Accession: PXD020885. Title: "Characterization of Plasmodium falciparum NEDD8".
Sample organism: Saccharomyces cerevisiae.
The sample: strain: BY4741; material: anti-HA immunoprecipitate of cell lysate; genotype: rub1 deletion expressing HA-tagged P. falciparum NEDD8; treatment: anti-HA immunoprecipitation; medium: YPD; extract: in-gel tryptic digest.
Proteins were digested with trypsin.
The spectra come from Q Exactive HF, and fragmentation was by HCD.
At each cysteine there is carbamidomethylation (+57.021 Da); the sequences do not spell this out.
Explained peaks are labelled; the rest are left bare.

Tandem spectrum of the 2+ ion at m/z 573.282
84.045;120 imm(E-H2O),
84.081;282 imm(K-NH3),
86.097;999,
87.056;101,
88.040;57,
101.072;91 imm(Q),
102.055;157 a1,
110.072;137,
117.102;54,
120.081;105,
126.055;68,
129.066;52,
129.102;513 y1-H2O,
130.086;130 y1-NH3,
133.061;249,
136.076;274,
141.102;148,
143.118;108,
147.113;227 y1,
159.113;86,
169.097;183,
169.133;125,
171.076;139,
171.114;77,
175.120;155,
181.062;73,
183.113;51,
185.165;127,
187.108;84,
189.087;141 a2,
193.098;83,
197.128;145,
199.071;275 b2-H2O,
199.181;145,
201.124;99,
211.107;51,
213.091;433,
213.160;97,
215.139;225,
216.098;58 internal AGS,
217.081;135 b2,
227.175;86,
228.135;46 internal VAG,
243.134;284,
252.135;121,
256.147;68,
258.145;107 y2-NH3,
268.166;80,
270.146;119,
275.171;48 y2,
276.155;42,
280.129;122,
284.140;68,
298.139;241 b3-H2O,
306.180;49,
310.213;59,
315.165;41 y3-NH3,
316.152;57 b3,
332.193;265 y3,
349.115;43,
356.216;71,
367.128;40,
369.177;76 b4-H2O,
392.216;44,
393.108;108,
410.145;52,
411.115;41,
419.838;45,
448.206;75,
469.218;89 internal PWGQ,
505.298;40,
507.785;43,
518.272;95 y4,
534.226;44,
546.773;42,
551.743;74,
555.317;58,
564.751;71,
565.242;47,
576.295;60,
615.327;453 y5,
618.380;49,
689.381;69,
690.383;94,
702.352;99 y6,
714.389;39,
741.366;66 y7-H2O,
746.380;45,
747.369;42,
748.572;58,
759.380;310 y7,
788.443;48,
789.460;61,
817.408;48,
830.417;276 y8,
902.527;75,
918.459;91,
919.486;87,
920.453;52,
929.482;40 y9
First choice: ESVAGSPWGQK [secure]
Mods: none | Formula: C50H76N14O17 | Calculated monoisotopic mass: 1144.5513 Da | Share of listed intensity explained: 37% | Backbone bonds with an ion: 9 of 10 | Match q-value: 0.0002 | Species: Saccharomyces cerevisiae | Order not shown by the fragments: E1-S2